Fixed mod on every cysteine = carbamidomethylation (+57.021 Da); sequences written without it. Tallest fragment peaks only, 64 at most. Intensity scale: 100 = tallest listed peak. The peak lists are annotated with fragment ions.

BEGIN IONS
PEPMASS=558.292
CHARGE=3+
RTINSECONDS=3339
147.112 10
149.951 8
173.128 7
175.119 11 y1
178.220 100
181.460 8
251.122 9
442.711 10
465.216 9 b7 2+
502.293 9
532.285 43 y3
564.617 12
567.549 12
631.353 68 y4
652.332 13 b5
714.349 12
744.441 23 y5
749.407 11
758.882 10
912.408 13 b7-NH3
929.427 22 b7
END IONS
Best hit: QLHLCYNIVK[GG]DR
Confidence: 90%
Modified residues: a diglycine remnant of ubiquitin on K10; Molecular formula: C72H117N23O21S; Share of listed intensity explained: 48%; Protein match: Peptide-N(4)-(N-acetyl-beta-glucosaminyl)asparagine amidase (NGLY1, Q96IV0); Protein positions: 492-503; Species: Homo sapiens; Observed mass: 1671.854 Da

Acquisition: Biological source: Homo sapiens. Sample conditions: strain: HEK293T; material: cells; extract: K-ε-GG ubiquitin remnant peptide enrichment. The digestion used trypsin. Mass spectrometer: Orbitrap Fusion Lumos. Fragmentation method: HCD.